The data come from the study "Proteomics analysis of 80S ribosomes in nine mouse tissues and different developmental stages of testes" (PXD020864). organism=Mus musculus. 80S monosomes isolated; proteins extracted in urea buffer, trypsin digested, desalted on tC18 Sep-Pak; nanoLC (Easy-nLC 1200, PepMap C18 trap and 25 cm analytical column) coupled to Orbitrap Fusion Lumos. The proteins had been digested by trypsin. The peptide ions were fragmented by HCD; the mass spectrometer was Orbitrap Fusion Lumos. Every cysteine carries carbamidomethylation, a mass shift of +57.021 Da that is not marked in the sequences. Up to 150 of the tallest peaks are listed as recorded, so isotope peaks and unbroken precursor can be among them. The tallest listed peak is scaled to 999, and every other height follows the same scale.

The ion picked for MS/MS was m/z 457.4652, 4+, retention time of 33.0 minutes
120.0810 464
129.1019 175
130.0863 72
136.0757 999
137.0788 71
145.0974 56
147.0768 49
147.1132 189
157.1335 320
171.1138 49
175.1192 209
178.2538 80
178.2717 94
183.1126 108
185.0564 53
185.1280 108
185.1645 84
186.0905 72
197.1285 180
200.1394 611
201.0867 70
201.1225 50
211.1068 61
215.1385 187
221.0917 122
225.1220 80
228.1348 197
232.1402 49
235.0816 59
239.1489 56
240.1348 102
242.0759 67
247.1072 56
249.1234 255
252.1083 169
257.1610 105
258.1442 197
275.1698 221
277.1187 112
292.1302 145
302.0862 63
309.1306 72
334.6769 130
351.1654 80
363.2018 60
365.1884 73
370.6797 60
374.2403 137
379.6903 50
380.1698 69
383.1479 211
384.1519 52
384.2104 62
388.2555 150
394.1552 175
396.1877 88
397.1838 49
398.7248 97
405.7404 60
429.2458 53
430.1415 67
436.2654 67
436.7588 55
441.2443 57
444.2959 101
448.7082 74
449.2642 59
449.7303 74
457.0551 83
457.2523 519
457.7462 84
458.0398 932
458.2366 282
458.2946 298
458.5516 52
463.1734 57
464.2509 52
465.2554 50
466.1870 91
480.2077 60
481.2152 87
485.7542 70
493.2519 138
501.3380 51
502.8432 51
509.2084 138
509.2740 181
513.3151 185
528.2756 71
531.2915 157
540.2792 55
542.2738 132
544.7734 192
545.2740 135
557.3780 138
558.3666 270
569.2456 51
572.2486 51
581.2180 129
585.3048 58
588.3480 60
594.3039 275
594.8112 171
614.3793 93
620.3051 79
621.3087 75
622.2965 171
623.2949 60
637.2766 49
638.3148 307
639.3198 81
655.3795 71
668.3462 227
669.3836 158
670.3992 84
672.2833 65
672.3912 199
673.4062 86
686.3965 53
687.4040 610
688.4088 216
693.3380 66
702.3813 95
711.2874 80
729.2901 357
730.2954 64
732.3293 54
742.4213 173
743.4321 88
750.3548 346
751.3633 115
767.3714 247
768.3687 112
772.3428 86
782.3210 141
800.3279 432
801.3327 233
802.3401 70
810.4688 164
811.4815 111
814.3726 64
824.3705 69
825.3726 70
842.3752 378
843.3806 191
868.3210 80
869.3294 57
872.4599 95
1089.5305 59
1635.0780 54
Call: NHMPYTNAMVHEVQR
Probability correct: 99%
Formula: C77H119N25O23S2; Theoretical neutral mass: 1825.8352 Da; Mass error: -1.9 ppm; Bond coverage: 9 of 14; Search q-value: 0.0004
Fragment annotation:
m/z 136.08: imm Y
m/z 668.35: y5
m/z 383.15: b3
m/z 175.12: y1
m/z 252.11: b2
m/z 531.29: y4
m/z 542.27: y9++
m/z 334.68: y5++
m/z 449.73: y7++
m/z 137.08: imm Y M+1
m/z 384.21: y6++
m/z 480.21: b4
m/z 235.08: b2-NH3
m/z 463.17: b4-NH3
m/z 384.15: b3 M+1